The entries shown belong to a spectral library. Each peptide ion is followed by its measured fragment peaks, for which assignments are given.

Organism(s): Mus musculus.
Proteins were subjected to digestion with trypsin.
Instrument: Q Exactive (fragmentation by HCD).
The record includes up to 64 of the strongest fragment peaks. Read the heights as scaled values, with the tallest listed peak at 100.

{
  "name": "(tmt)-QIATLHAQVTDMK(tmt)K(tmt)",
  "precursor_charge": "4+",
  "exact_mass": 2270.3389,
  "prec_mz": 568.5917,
  "mass_to_charge": [101.0712, 110.0714, 120.0808, 173.1494, 181.1080, 183.0762, 200.1026, 200.1390, 209.1030, 230.1698, 248.1804, 251.1498, 319.1507, 322.2022, 330.2333, 358.2281, 376.2750, 393.2571, 432.7899, 433.2734, 447.2731, 454.7643, 463.3069, 468.7627, 471.3121, 482.7917, 490.3031, 491.3050, 505.9608, 519.2861, 533.2836, 540.8269, 542.3489, 546.8203, 557.3852, 590.3610, 599.3692, 615.4006, 621.3757, 625.3862, 628.4214, 643.3963, 645.3848, 645.8785, 654.3901, 672.3896, 689.9087, 692.4122, 707.4486, 709.4565, 712.4537, 728.4856, 729.4747, 738.4697, 756.4802, 758.4341, 914.5505, 923.5222, 925.5280, 1022.5881, 1024.5985, 1080.6484, 1221.6866, 1223.6927],
  "intensity": [2, 100, 2, 2, 4, 2, 6, 2, 9, 20, 5, 2, 3, 2, 2, 9, 10, 2, 19, 2, 12, 3, 2, 5, 9, 6, 4, 4, 3, 5, 8, 13, 12, 4, 2, 13, 4, 2, 4, 10, 4, 30, 3, 7, 10, 2, 23, 3, 2, 2, 3, 4, 2, 10, 26, 4, 4, 2, 2, 2, 2, 3, 3, 2],
  "ann": ["imm. Q", "imm. H", "", "", "int. HA-CO", "", "int. AQ", "", "int. HA", "whole tag", "", "int. LH", "", "", "a1+", "b1+", "y1+", "", "y3++", "", "b6++", "", "", "", "b2+", "b7++", "y4++", "", "y9+++", "", "", "y5++", "b3+", "b8++", "", "y6++", "", "a4+", "", "b4-H2O+", "", "b4+", "y7-H2O++", "y7-NH3++", "y7++", "", "y8++", "", "", "", "", "a5+", "", "b5-H2O+", "b5+", "y9++", "", "", "", "", "", "y5+", "", ""]
}
Confidence: high

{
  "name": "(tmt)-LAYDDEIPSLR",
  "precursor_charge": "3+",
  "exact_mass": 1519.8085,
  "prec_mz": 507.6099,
  "mass_to_charge": [102.0552, 110.0714, 115.0866, 120.0808, 136.0755, 158.0922, 159.0914, 167.0814, 173.1283, 173.1494, 175.1187, 176.1595, 185.0554, 185.0919, 188.1594, 201.1230, 230.1698, 236.6472, 245.0770, 248.1804, 271.1761, 288.2023, 315.2587, 336.6935, 337.5879, 343.2538, 358.2081, 359.2127, 375.2345, 376.2750, 386.2960, 398.2136, 414.2907, 426.7233, 447.3121, 454.2768, 455.2600, 472.2871, 475.3433, 489.3587, 518.3502, 571.3643, 577.3534, 585.3721, 587.3233, 588.4260, 615.4022, 658.3577, 659.5707, 659.9584, 661.2169, 661.6271, 670.3611, 670.4319, 688.3698, 692.3806, 769.5024, 787.4395, 807.4069, 908.4551, 916.4802, 936.4493, 1030.8998, 1031.6996],
  "intensity": [26, 81, 5, 21, 39, 10, 9, 5, 8, 5, 41, 5, 4, 8, 5, 9, 64, 16, 6, 34, 7, 6, 13, 4, 4, 25, 5, 5, 18, 46, 4, 7, 25, 16, 7, 5, 11, 100, 9, 17, 7, 18, 11, 7, 9, 6, 11, 7, 4, 4, 4, 6, 5, 13, 14, 19, 7, 5, 56, 14, 6, 25, 5, 5],
  "ann": ["imm. E", "", "", "", "imm. Y", "y1-NH3+", "", "int. PS-H2O", "int. SL-CO", "", "y1+", "", "", "int. PS", "", "int. SL", "whole tag", "y4++", "int. DE", "", "y2-NH3+", "y2+", "a1+", "", "", "b1+", "y3-NH3+", "", "y3+", "", "a2+", "", "b2+", "", "", "y4-H2O+", "y4-NH3+", "y4+", "", "", "", "", "b3+", "y5+", "", "", "", "", "", "", "", "", "", "", "", "b4+", "", "", "b5+", "a6+", "", "b6+", "", ""]
}
Confidence: high